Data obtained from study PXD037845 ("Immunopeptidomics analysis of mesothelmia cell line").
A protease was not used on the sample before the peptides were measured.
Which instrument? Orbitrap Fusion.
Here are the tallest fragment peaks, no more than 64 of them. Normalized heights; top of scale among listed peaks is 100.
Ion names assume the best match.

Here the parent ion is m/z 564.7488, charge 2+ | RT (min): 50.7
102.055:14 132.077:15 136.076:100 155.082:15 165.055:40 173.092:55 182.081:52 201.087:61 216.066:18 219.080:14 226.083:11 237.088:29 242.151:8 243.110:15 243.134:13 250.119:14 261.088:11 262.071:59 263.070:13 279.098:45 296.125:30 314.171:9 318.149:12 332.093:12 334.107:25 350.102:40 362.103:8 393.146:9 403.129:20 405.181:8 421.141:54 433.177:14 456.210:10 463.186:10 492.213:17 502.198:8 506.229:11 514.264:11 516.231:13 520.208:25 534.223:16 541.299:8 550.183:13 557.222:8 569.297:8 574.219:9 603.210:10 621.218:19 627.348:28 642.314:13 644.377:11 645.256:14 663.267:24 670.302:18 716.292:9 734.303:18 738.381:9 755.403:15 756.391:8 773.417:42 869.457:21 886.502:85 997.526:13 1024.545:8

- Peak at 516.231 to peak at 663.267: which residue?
  With a residue mass of 147.035, methionine (M) with oxidation matches the gap of 147.036.

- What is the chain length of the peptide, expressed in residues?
  10 amino acid residues.

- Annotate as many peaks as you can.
  102.055 (imm(E)) | 136.076 (imm(Y)) | 173.092 (a2) | 182.081 (y1) | 201.087 (b2) | 279.098 (y2-NH3) | 296.125 (y2) | 314.171 (b3) | 318.149 (int(M[+15.9949]AV)) | 332.093 (int(SDM[+15.9949]-H2O)) | 334.107 (int(DM[+15.9949]A)) | 350.102 (int(SDM[+15.9949])) | 421.141 (int(SDM[+15.9949]A)) | 433.177 (int(DM[+15.9949]AV)) | 463.186 (int(ISDM[+15.9949])) | 516.231 (b5) | 645.256 (b6-H2O) | 663.267 (b6) | 670.302 (b7-CH4SO) | 716.292 (b7-H2O) | 734.303 (b7)

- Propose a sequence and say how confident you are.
  AEISDM[+15.9949]AVNY, confident

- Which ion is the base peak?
  Ion: imm(Y). m/z: 136.076. Corresponds to the immonium ion of tyrosine.